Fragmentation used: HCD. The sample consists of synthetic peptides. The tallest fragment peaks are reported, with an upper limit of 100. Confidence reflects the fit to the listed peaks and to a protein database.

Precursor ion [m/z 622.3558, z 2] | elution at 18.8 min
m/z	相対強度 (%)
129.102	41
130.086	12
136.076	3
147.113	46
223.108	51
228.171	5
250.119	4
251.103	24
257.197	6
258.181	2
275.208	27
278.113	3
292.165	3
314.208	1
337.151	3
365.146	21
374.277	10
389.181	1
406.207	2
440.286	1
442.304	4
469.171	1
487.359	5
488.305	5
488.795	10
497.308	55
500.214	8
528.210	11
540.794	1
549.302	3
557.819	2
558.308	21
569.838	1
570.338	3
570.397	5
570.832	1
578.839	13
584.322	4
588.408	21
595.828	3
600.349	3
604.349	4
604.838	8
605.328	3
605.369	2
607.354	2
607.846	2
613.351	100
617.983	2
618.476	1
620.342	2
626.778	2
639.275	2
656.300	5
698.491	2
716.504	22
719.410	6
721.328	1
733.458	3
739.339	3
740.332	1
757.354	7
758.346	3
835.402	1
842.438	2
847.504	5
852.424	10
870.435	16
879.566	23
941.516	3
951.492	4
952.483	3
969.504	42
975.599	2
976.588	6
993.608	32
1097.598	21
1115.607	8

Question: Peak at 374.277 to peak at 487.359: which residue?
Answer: Observed difference: 113.082. Matching residue: leucine or isoleucine (L/I). Residue mass: 113.084.

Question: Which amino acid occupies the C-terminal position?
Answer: Residue: lysine (K).

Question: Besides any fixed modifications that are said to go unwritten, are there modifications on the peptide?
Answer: Negative.

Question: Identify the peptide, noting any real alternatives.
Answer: SYNYKTIVKK
Est. probability: 99%

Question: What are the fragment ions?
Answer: 147.113 (y1) | 275.208 (y2) | 374.277 (y3) | 487.359 (y4) | 588.408 (y5) | 716.504 (y6) | 879.566 (y7) | 440.286 (y7 2+) | 993.608 (y8) | 497.308 (y8 2+) | 578.839 (y9 2+) | 251.103 (b2) | 365.146 (b3) | 528.210 (b4) | 656.300 (b5) | 757.354 (b6) | 870.435 (b7) | 969.504 (b8) | 1097.598 (b9) | 549.302 (b9 2+) | 129.102 (y1-H2O) | 130.086 (y1-NH3) | 257.197 (y2-H2O) | 258.181 (y2-NH3) | 570.397 (y5-H2O) | 698.491 (y6-H2O) | 975.599 (y8-H2O) | 976.588 (y8-NH3) | 488.305 (y8-H2O 2+) | 488.795 (y8-NH3 2+) | 569.838 (y9-H2O 2+) | 639.275 (b5-NH3) | 739.339 (b6-H2O) | 740.332 (b6-NH3) | 852.424 (b7-H2O) | 951.492 (b8-H2O) | 952.483 (b8-NH3) | 540.794 (b9-NH3 2+) | 223.108 (a2) | 337.151 (a3) | 500.214 (a4) | 842.438 (a7) | 613.351 (parent-H2O 2+) | 228.171 (int. VK) | 250.119 (int. YN-CO) | 278.113 (int. YN) | 292.165 (int. YK) | 314.208 (int. TIV) | 406.207 (int. NYK) | 442.304 (int. KTIV) | 136.076 (Y immonium)

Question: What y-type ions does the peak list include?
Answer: y1, y2, y3, y4, y5, y6, y7, y8 and y9.

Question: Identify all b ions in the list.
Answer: b2, b3, b4, b5, b6, b7, b8 and b9.

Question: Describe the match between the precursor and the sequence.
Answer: With a calculated m/z of 622.3559, the error comes to -0.1 ppm.

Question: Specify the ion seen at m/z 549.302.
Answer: The peak at m/z 549.302 is the ion b9 2+, which here means the first 9 residues (SYNYKTIVK), charge 2+.